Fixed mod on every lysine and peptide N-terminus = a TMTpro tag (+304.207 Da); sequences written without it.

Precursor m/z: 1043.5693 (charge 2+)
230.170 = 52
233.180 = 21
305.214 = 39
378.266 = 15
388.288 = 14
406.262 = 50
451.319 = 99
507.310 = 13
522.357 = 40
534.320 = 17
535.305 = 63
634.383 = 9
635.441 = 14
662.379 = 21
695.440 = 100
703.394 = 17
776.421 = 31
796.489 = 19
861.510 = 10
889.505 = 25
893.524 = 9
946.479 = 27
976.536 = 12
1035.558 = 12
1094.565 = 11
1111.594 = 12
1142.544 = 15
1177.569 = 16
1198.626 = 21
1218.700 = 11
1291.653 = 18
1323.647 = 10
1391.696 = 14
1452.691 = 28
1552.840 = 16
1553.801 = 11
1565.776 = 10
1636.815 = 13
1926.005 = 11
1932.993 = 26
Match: TEPAQDSSGLTPFK
P(correct): 99%
Not ruled out: none found
Formula: C80[13C]14H150N18[15N]4O30
Monoisotopic mass: 2085.1239 Da
Precursor error: +0.1 ppm
Intensity explained: 52%
Source protein: WASH complex subunit 2 (Washc2, Q6PGL7)
Protein positions: 928-941
Taxon: Mus musculus
Identified fragments: y3 at 695.440 | y1 at 451.319 | b2 at 535.305 | b1 at 406.262 | intact tag at 305.214 | y12^2 at 776.421 | b6 at 946.479 | y4 at 796.489 | b4 at 703.394 | b9 at 1177.569 | a1 at 378.266 | b11 at 1391.696 | a2 at 507.310

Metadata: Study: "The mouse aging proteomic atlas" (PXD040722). The biological source of the sample is Mus musculus. Experimental condition: strain: C57BL/6J; genotype: wild type; mixed in run: ages 6, 15, 24 and 30 months. Protein cleavage by trypsin. The mass spectrometer used for acquisition was Orbitrap Fusion Lumos.